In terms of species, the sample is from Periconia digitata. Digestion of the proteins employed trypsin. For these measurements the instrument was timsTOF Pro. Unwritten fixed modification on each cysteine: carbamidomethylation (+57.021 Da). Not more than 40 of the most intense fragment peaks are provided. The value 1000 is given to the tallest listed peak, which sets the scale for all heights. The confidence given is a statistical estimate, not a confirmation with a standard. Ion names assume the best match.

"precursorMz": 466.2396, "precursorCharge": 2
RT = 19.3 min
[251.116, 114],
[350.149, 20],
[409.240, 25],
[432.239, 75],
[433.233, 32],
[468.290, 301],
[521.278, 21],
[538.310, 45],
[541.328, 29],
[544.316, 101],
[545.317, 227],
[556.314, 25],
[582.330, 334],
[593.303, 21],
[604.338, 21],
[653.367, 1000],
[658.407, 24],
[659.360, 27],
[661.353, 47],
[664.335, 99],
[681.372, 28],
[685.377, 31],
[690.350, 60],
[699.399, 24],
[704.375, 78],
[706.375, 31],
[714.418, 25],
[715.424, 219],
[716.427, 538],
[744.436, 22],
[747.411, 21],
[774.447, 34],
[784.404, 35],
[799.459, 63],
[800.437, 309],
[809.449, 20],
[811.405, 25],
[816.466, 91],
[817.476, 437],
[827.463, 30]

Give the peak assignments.
y4 (468.290); y5 (582.330); y6 (653.367); y7 (800.437); b3 (350.149); a2 (251.116)

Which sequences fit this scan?
MFANPVRP
P(correct): 0.98

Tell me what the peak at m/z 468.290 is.
It is y4 at m/z 468.290: the last 4 residues (PVRP), charge 1+.

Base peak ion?
m/z 653.367 is due to y6, that is, the last 6 residues (ANPVRP), charge 1+.

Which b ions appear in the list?
b3.

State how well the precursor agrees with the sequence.
Since the calculated m/z is 466.2446, the error works out to -10.6 ppm.